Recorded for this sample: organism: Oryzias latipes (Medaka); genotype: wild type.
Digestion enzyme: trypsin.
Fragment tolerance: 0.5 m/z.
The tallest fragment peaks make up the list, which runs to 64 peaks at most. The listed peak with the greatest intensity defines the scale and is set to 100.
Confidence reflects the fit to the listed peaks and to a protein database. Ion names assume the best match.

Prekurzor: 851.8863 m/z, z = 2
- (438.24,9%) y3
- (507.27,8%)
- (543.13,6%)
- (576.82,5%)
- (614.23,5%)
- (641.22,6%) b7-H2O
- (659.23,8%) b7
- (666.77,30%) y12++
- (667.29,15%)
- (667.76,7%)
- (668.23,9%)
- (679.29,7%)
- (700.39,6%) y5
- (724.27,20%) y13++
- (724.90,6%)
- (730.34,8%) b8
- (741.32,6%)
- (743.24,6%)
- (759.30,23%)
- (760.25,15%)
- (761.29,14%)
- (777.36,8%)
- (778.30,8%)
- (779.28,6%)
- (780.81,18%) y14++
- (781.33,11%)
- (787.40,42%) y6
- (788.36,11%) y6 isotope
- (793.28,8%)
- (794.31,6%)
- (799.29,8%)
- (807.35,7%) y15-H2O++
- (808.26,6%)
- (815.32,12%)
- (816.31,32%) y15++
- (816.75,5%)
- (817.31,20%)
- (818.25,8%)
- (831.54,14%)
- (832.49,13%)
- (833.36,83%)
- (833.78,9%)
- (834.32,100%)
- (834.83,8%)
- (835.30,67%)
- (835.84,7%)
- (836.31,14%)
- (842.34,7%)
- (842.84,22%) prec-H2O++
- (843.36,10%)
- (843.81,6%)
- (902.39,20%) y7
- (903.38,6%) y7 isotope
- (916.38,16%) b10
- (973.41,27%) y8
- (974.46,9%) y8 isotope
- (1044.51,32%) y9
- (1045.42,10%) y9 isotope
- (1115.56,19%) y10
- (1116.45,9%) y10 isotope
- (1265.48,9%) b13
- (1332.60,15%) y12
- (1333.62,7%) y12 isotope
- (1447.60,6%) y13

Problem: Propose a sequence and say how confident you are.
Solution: AALDGC[Carbamidomethyl]AAADSFDYKK, 99%

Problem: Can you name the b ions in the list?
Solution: b7, b8, b10 and b13.

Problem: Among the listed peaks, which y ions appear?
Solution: y3, y5, y6, y7, y8, y9, y10, y12, y13, y14 and y15.

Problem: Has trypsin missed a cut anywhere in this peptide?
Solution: Number missed: 1, directly after K15.